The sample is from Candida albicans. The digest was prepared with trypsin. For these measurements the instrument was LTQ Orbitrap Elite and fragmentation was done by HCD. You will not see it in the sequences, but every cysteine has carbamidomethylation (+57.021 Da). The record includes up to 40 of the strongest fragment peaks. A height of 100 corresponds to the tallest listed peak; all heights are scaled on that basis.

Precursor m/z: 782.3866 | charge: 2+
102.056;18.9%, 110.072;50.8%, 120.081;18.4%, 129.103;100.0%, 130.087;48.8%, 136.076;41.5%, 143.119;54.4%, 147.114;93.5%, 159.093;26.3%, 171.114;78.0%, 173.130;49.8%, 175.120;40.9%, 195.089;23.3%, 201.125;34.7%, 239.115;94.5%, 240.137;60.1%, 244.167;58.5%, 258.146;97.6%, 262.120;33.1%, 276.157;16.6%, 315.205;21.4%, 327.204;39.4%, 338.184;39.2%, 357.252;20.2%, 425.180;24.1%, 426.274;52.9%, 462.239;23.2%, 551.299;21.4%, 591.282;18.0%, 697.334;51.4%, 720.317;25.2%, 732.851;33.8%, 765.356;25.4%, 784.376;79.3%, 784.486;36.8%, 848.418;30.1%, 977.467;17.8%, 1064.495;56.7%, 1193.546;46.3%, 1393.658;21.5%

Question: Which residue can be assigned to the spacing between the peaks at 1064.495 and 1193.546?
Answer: The residue mass of glutamate (E) is 129.043, which matches the gap of 129.051.

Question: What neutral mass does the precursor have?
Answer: 1562.759 Da, which is the difference m/z − 1.00728 multiplied by 2.

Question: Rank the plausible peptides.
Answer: VASLESEKEEWEK - 0.99

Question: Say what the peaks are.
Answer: 147.114 y1, 276.157 y2, 462.239 y3, 591.282 y4, 720.317 y5, 848.418 y6, 977.467 y7, 1064.495 y8, 1193.546 y9, 1393.658 y11, 697.334 y11^2+, 732.851 y12^2+, 171.114 b2, 258.146 b3, 129.103 y1-18, 130.087 y1-17, 240.137 b3-18, 143.119 a2, 173.130 int. SL-28, 201.125 int. SL, 102.056 imm E, 159.093 imm W

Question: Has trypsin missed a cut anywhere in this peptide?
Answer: 1 skipped, after K8.